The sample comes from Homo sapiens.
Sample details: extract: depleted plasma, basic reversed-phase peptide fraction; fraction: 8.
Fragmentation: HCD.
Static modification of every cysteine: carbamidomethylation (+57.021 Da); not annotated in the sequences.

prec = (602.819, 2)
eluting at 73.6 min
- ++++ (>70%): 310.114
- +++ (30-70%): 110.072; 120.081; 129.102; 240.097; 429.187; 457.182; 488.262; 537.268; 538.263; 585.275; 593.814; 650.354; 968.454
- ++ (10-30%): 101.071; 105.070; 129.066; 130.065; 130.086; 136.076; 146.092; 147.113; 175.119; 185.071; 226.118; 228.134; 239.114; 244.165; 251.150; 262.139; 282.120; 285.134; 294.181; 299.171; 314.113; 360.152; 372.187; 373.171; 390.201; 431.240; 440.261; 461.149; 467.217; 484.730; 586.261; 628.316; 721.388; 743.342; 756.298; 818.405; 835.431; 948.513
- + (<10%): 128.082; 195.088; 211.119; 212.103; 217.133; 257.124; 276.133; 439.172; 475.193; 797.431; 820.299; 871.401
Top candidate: QQLNALFQDK (confidence 99%)
Elemental formula: C53H85N15O17 | Calculated monoisotopic mass: 1203.6248 Da | Cleavages seen: 8 of 9 | From protein: Apolipoprotein A-IV (APOA4, P06727) | Position in protein: 56-65 | Organism: Homo sapiens | Observed mass: 1203.623 Da
Peak annotations: 147.113 -> y1 | 262.139 -> y2 | 390.201 -> y3 | 537.268 -> y4 | 650.354 -> y5 | 721.388 -> y6 | 835.431 -> y7 | 948.513 -> y8 | 257.124 -> b2 | 129.102 -> y1-18 | 130.086 -> y1-17 | 372.187 -> y3-18 | 373.171 -> y3-17 | 818.405 -> y7-17 | 239.114 -> b2-18 | 240.097 -> b2-17 | 538.263 -> b5-17 | 797.431 -> b7-18 | 101.071 -> a1 | 593.814 -> precursor-18^2+ | 299.171 -> internal-LNA | 120.081 -> F immonium